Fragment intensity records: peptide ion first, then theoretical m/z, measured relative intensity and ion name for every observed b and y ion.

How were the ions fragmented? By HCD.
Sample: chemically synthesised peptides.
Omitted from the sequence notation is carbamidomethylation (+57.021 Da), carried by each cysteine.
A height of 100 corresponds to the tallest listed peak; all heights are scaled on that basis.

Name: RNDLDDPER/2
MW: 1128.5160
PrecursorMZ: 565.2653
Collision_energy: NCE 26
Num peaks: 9
175.119 11 y1
386.178 8 b3
401.214 100 y3
516.241 16 y4
614.289 20 b5
729.316 98 b6
744.352 5 y6
955.412 7 b8
973.422 3 y8

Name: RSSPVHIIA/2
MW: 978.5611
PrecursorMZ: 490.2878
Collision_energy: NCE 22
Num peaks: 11
203.139 4 y2
316.223 3 y3
331.172 1 b3
332.680 43 b6^2+
389.222 100 b7^2+
445.764 68 b8^2+
453.282 2 y4
527.294 5 b5
649.403 1 y6
664.353 10 b6
777.437 5 b7

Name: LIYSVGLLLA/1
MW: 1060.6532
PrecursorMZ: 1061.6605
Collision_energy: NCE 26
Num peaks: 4
227.175 28 b2
633.361 99 b6
746.445 100 b7
859.529 100 b8

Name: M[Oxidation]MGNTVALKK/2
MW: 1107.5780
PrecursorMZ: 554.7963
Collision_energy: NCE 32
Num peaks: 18
147.113 36 y1
275.208 34 y2
279.083 30 b2
336.105 7 b3
388.292 14 y3
415.758 3 y8^2+
450.148 4 b4
459.329 24 y4
481.279 12 y9^2+
551.195 4 b5
558.397 12 y5
650.264 2 b6
659.445 15 y6
721.301 3 b7
773.488 19 y7
830.509 100 y8
834.385 2 b8
961.550 23 y9

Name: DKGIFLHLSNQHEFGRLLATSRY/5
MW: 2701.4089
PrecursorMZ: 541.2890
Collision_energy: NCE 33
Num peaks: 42
182.081 60 y1
244.129 20 b2
263.635 1 y4^2+
299.153 1 y5^2+
301.151 5 b3
338.182 2 y2
406.227 17 b7^2+
412.237 1 y7^2+
414.235 11 b4
425.214 4 y3
462.769 4 b8^2+
464.246 8 b12^3+
483.925 31 y12^3+
506.285 6 b9^2+
507.260 10 b13^3+
518.799 18 y9^2+
526.262 14 y4
561.303 20 b5
563.306 6 b10^2+
564.625 8 y14^3+
592.333 100 y10^2+
593.636 52 y15^3+
597.299 17 y5
627.336 13 b11^2+
631.331 65 y16^3+
656.854 96 y11^2+
674.387 14 b6
677.017 74 y17^3+
710.383 4 y6
714.712 14 y18^3+
725.383 32 y12^2+
726.392 10 b19^3+
763.734 20 y19^3+
789.413 5 y13^2+
801.429 2 y20^3+
811.446 3 b7
823.467 3 y7
846.434 6 y14^2+
889.950 22 y15^2+
946.492 13 y16^2+
1011.562 2 b9
1015.022 2 y17^2+

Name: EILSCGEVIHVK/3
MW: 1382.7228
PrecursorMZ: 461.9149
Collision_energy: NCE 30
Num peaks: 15
147.113 17 y1
243.134 11 b2
246.181 19 y2
298.200 2 y5^2+
383.240 36 y3
391.232 8 y7^2+
471.247 61 y8^2+
496.324 37 y4
514.763 57 y9^2+
571.305 20 y10^2+
595.393 36 y5
724.435 16 y6
781.457 100 y7
941.487 20 y8
1028.519 14 y9